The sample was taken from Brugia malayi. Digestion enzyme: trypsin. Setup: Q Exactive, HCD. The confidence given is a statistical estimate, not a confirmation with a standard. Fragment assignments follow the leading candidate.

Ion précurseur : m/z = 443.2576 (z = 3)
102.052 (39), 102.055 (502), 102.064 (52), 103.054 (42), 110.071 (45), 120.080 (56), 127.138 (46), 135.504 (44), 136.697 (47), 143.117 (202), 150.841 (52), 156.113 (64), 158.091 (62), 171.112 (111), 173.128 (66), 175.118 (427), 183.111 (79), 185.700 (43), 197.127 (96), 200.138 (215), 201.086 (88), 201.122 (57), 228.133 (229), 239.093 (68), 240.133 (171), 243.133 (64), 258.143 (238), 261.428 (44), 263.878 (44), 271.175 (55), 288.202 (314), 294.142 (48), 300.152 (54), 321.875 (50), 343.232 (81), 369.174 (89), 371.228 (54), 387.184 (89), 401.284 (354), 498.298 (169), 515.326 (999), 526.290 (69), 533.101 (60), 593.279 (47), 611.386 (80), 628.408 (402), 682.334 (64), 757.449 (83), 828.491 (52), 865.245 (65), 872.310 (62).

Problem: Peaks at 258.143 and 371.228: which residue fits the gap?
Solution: The observed gap, 113.085, agrees with the residue mass of leucine or isoleucine (L/I), 113.084.

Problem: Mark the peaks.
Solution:
m/z 175.118: y1
m/z 288.202: y2
m/z 401.284: y3
m/z 515.326: y4
m/z 628.408: y5
m/z 757.449: y6
m/z 828.491: y7
m/z 201.122: b2
m/z 258.143: b3
m/z 371.228: b4
m/z 158.091: y1-NH3
m/z 271.175: y2-NH3
m/z 498.298: y4-NH3
m/z 611.386: y5-NH3
m/z 183.111: b2-H2O
m/z 240.133: b3-H2O
m/z 682.334: b7-H2O
m/z 173.128: a2
m/z 343.232: a4
m/z 143.117: int GL-CO
m/z 171.112: int GL
m/z 200.138: int IN-CO
m/z 201.086: int EA
m/z 228.133: int IN
m/z 243.133: int LE
m/z 300.152: int GLE
m/z 387.184: int SGLE
m/z 102.055: Imm-E

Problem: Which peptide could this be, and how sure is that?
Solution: LSGLEAEINLLR
Probability correct: 99%

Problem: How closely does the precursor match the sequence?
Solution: Against the calculated m/z of 443.2575, the error is +0.2 ppm.

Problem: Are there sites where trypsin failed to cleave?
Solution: Zero missed sites.

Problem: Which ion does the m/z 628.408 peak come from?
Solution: m/z 628.408 = y5; the last 5 residues (INLLR), charge 1+.

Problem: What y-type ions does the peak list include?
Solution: y1, y2, y3, y4, y5, y6 and y7.